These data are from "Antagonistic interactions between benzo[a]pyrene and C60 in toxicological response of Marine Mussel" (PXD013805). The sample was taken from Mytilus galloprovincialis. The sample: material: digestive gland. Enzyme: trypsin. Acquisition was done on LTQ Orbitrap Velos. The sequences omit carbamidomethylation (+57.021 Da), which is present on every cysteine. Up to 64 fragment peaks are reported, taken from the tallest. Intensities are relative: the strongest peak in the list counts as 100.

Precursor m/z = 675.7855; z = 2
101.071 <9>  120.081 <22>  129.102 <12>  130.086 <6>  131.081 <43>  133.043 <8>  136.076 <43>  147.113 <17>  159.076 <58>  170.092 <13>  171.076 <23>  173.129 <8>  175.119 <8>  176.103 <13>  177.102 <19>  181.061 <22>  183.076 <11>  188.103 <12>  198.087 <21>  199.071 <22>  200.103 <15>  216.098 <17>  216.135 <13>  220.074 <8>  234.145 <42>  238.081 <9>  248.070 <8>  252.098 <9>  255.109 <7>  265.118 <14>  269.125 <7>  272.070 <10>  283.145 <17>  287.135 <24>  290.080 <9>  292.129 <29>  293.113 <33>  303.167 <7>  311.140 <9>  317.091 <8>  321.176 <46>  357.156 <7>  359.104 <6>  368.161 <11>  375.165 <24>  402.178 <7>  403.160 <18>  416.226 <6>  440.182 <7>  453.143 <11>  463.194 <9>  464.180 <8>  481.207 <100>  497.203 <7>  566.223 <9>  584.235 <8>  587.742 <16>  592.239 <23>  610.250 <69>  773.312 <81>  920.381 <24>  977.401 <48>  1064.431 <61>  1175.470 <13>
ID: SAQSGFYECSSK, firm, 99%
Formula: C56H83N15O22S
Calculated mass: 1349.5558 Da
Bonds covered: 10 of 11
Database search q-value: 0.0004
Species: Mytilus galloprovincialis
Measured neutral mass: 1349.556 Da
Identified fragments:
147.113: y1 +K
234.145: y2 +S
321.176: y3 +S
481.207: y4 +C
610.250: y5 +E
773.312: y6 +Y
920.381: y7 +F
977.401: y8 +G
1064.431: y9 +S
159.076: b2 +SA
287.135: b3 +Q
129.102: y1-H2O
130.086: y1-NH3
216.135: y2-H2O
303.167: y3-H2O
463.194: y4-H2O
464.180: y4-NH3
592.239: y5-H2O
1175.470: y10-NH3
587.742: y10-H2O 2+
269.125: b3-H2O
131.081: a2
188.103: QS-CO internal
198.087: QS-H2O internal
200.103: AQ internal
216.098: QS internal
220.074: CS-CO internal
248.070: CS internal
265.118: YE-CO internal
272.070: EC-H2O internal
283.145: FY-CO internal
290.080: EC internal
292.129: SGF internal
293.113: YE internal
311.140: FY internal
368.161: GFY internal
440.182: FYE internal
453.143: YEC internal
497.203: GFYE internal
101.071: immonium Q
120.081: immonium F
133.043: immonium C(cam)
136.076: immonium Y